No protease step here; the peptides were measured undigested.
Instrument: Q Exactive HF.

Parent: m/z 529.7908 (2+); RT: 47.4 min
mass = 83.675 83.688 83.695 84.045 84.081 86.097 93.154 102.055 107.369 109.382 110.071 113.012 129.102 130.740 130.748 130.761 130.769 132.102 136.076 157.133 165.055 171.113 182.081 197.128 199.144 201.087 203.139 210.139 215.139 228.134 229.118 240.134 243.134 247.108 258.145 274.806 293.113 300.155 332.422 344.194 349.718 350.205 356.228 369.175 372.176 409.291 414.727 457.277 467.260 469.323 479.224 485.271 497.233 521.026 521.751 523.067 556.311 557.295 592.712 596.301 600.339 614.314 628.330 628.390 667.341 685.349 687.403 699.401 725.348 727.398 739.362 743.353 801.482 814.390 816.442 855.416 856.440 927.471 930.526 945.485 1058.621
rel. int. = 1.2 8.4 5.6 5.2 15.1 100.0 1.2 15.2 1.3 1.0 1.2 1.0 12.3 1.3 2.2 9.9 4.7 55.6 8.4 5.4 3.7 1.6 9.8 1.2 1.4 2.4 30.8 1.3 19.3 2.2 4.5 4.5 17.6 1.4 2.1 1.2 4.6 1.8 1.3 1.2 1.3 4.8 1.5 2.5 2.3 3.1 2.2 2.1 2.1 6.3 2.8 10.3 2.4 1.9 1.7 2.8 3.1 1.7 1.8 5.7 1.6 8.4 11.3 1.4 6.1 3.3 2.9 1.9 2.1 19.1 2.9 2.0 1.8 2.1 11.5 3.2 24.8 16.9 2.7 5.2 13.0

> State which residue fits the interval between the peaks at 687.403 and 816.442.
Between the peaks lies a gap of 129.039, matching glutamate (E), for which the residue mass is 129.043.

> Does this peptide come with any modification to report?
None to report.

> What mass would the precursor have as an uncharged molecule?
That works out to 1057.567 Da: (m/z − 1.00728) × 2.

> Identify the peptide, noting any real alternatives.
IEEKGAVEAL (high)

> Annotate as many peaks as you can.
132.102 y1 +L; 203.139 y2 +A; 687.403 y7; 816.442 y8 +E; 945.485 y9 +E; 243.134 b2 +IE; 372.176 b3 +E; 557.295 b5 +KG; 628.330 b6 +A; 727.398 b7 +V; 856.440 b8 +E; 927.471 b9 +A; 215.139 a2; 600.339 a6; 699.401 a7; 171.113 internal-AV; 201.087 internal-EA; 228.134 internal-GAV; 229.118 internal-VE; 240.134 internal-EK-H2O; 258.145 internal-EK; 300.155 internal-AVE; 356.228 internal-KGAV; 84.045 imm(E-H2O); 84.081 imm(K-NH3); 86.097 imm(L/I); 102.055 imm(E)

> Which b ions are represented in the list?
b2, b3, b5, b6, b7, b8 and b9.

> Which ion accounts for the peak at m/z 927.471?
The peak at m/z 927.471 belongs to b9, i.e. the first 9 residues (IEEKGAVEA), charge 1+.

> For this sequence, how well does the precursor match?
Calculated m/z 529.7900 implies an error of +1.4 ppm.